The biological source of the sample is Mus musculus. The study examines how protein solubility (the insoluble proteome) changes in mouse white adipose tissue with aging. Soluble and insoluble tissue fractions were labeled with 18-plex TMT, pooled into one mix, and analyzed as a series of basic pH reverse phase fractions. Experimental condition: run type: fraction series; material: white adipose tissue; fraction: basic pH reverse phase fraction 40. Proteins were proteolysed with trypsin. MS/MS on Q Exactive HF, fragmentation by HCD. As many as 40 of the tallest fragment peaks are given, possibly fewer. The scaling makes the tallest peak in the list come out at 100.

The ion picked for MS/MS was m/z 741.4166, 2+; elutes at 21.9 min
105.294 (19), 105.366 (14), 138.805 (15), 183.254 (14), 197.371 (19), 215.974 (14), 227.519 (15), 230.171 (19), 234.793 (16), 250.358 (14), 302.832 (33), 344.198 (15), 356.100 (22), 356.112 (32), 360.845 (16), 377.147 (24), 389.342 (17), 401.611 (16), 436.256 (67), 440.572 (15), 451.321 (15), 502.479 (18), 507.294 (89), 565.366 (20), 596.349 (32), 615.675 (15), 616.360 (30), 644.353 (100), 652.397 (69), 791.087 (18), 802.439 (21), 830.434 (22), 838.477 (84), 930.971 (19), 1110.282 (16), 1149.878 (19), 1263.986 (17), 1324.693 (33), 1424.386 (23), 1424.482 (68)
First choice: [TMTpro]-MAHWSNK[TMTpro]
Confidence: 0.99
Elemental formula: C54[13C]14H106N14[15N]4O16S
Precursor error: +5.4 ppm
Share of listed intensity explained: 45%
Backbone bonds with an ion: 6 of 6
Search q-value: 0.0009
From protein: Glutathione S-transferase Mu 1 (Gstm1, P10649)
Protein's organism: Mus musculus
Residues whose order the peaks leave open: none
Labelled peaks:
105.294 19 ?
105.366 14 ?
138.805 15 ?
183.254 14 ?
197.371 19 ?
215.974 14 ?
227.519 15 ?
230.171 19 ?
234.793 16 ?
250.358 14 ?
302.832 33 ?
344.198 15 ?
356.100 22 ?
356.112 32 ?
360.845 16 ?
377.147 24 ?
389.342 17 ?
401.611 16 ?
436.256 67 b1
440.572 15 ?
451.321 15 y1
502.479 18 ?
507.294 89 b2
565.366 20 y2
596.349 32 ?
615.675 15 ?
616.360 30 a3
644.353 100 b3
652.397 69 y3
791.087 18 ?
802.439 21 a4
830.434 22 b4
838.477 84 y4
930.971 19 ?
1110.282 16 ?
1149.878 19 ?
1263.986 17 ?
1324.693 33 ?
1424.386 23 ?
1424.482 68 ?